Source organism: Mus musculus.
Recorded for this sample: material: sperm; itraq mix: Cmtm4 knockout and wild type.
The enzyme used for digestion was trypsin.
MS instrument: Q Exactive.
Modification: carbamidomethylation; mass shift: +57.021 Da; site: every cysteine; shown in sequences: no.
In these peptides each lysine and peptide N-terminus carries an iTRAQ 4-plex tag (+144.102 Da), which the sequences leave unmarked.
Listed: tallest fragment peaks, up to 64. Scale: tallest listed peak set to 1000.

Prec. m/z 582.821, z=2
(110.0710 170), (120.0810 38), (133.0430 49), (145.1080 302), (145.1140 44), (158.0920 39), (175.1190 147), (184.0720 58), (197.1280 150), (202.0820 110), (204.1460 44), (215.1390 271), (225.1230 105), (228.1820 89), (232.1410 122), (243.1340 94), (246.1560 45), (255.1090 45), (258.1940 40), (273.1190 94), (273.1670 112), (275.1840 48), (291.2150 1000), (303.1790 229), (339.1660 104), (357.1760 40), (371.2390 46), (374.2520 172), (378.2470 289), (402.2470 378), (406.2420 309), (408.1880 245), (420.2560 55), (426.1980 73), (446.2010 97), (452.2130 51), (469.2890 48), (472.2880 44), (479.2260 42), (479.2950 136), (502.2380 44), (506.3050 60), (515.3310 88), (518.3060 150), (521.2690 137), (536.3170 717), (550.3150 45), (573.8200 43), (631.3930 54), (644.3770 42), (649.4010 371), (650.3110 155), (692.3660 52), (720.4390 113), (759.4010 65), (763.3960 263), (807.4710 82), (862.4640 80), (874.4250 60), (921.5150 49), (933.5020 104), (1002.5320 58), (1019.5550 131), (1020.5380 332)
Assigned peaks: 291.2150 y1+ +K, 406.2420 y2+ +D, 521.2690 y3+ +D, 650.3110 y4+ +E, 763.3960 y5+ +L, 862.4640 y6+ +V, 933.5020 y7+ +A, 232.1410 b1+ +S, 303.1790 b2+ +A, 402.2470 b3+ +V, 515.3310 b4+ +L, 644.3770 b5+ +E, 759.4010 b6+ +D, 874.4250 b7+ +D, 204.1460 a1+, 275.1840 a2+, 374.2520 a3+, 573.8200 precursor-H2O++, 145.1080 whole tag
Likeliest peptide: SAVLEDDK
Probability: 0.99
Could also be: none
Modified residues: only the fixed ones | Elemental formula: C44[13C]6H85N11[15N]2O18 | Monoisotopic mass: 1163.6278 Da | Share of listed intensity explained: 41% | Bond coverage: 7 of 7 | From protein: Long-chain-fatty-acid--CoA ligase 1 (Acsl1, P41216) | Residues: 74-81 | Measured neutral mass: 1163.627 Da | Residues the ladder does not order: none